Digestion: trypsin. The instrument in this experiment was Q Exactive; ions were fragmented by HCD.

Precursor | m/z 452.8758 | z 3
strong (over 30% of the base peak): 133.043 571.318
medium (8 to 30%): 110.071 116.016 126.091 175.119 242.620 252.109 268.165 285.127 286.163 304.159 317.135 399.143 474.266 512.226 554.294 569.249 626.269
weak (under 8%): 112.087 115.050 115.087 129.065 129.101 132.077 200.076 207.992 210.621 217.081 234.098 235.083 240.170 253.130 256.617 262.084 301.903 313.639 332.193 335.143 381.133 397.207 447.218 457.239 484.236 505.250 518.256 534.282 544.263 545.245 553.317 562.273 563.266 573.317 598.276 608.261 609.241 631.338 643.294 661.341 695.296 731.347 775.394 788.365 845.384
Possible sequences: {"HNM(+15.99)LGGC(+57.02)PK(+42.01)ER": "90%"}
PTMs: oxidation on M3, carbamidomethylation on C7 and acetylation on K9
Formula: C54H89N19O18S2
Bonds covered: 9 of 10
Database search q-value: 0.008
Peak identities:
571.318	y4
133.043	C(cam) immonium
399.143	b3
286.163	y4(2+)
175.119	y1
110.071	H immonium
474.266	y3
252.109	b2
569.249	b5
285.127	b5(2+)
512.226	b4
626.269	b6
304.159	y2
126.091	K(ac)-17 immonium
554.294	y4-17
268.165	internal PK(+42.01)
562.273	b6-64
381.133	b3-18
115.050	internal GG
200.076	b3(2+)
256.617	b4(2+)
397.207	internal PK(+42.01)E
240.170	internal PK(+42.01)-28
457.239	y3-17
788.365	y6
731.347	y5
484.236	a4
845.384	y7
313.639	b6(2+)
335.143	b3-64
598.276	a6
608.261	b6-18
505.250	b5-64
262.084	internal NM(+15.99)
235.083	b2-17
234.098	b2-18
112.087	R-17 immonium
609.241	b6-17